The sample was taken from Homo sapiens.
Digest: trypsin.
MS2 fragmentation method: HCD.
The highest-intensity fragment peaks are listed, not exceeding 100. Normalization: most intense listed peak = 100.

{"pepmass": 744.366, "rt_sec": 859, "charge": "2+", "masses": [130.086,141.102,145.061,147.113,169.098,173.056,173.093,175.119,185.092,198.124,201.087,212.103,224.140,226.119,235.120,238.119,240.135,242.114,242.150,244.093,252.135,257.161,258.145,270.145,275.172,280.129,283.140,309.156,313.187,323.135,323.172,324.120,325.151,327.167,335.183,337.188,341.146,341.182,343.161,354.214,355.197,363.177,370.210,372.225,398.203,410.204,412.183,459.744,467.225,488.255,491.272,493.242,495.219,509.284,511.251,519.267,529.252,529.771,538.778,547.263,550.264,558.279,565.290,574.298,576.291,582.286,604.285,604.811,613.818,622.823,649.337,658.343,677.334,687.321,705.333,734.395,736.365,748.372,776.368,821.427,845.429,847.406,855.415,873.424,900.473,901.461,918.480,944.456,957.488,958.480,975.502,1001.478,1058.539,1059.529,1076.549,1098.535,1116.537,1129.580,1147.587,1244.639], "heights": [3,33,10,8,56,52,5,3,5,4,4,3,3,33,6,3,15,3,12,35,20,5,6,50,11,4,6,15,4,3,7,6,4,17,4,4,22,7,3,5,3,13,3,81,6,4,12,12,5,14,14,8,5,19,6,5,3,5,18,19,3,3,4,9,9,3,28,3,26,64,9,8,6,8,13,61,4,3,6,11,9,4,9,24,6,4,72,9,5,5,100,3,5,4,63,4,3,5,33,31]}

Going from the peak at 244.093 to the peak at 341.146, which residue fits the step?
Observed difference: 97.053. Matching residue: proline (P). Residue mass: 97.053.

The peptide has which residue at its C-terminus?
Lysine [K].

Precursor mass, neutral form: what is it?
M = (m/z − 1.00728) × 2 = 1486.717 Da.

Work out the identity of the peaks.
147.113: y1 | 275.172: y2 | 372.225: y3 | 509.284: y4 | 734.395: y6 | 821.427: y7 | 918.480: y8 | 459.744: y8^2 | 975.502: y9 | 488.255: y9^2 | 1076.549: y10 | 538.778: y10^2 | 1147.587: y11 | 574.298: y11^2 | 1244.639: y12 | 622.823: y12^2 | 658.343: y13^2 | 173.056: b1 | 244.093: b2 | 341.146: b3 | 412.183: b4 | 130.086: y1-NH3 | 257.161: y2-H2O | 258.145: y2-NH3 | 354.214: y3-H2O | 355.197: y3-NH3 | 491.272: y4-H2O | 900.473: y8-H2O | 901.461: y8-NH3 | 957.488: y9-H2O | 958.480: y9-NH3 | 1058.539: y10-H2O | 1059.529: y10-NH3 | 529.771: y10-H2O^2 | 1129.580: y11-H2O | 565.290: y11-H2O^2 | 613.818: y12-H2O^2 | 649.337: y13-H2O^2 | 323.135: b3-H2O | 495.219: b5-H2O | 145.061: a1 | 141.102: int(AP-CO) | 169.098: int(AP) | 173.093: int(AT) | 185.092: int(PS) | 198.124: int(PQ-CO) | 226.119: int(PQ) | 235.120: int(HP) | 240.135: int(APA) | 242.114: int(GPS) | 252.135: int(PAT-H2O) | 270.145: int(PAT) | 327.167: int(PATG) | 341.182: int(APAT) | 343.161: int(TGPS) | 363.177: int(PQH) | 410.204: int(PSPQ) | 511.251: int(PATGPS) | 547.263: int(PSPQH)

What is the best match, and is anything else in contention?
(+43.01)-EAPATGPSPQHPQK, firm, 99%

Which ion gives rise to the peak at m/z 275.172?
The peak at m/z 275.172 comes from y2, that is, the last 2 residues (QK), charge 1+.

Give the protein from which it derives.
Sharpin (SHARPIN, Q9H0F6), residues 305 to 318.